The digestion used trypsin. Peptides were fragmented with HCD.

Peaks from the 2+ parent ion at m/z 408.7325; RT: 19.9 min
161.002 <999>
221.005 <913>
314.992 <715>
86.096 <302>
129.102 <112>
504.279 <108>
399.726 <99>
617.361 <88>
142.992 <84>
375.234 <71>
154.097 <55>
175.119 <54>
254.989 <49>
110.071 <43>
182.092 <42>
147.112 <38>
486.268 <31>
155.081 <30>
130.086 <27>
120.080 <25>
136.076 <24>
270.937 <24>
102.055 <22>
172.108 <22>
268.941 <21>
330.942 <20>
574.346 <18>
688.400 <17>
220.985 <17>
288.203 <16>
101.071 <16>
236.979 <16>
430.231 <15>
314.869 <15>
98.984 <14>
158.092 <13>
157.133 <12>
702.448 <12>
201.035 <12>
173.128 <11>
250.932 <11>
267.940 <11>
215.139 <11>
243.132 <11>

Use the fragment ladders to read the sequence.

The 2+ precursor ion, m/z 408.7325, has neutral mass 815.450 Da.

Beginning at water plus a proton (19.018), read the y ions from the C-terminus:
y1 175.119: +156.101 = R
y2 288.203: +113.084 = L/I
y3 375.234: +87.031 = S
y4 504.279: +129.045 = E
y5 617.361: +113.082 = L/I
y6 688.400: +71.039 = A
Last y ion to MH+: 128.06 = Q

Answer: the peptide is QAIESLR, with calculated mass 815.450 Da. The mass differences alone cannot distinguish L from I.

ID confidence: 99%
Ions assigned: 86.096 imm(L/I); 101.071 a1; 102.055 imm(E); 158.092 y1-NH3; 172.108 a2; 175.119 y1; 182.092 b2-H2O; 288.203 y2; 375.234 y3; 399.726 parent-H2O++; 486.268 y4-H2O; 504.279 y4; 617.361 y5; 688.400 y6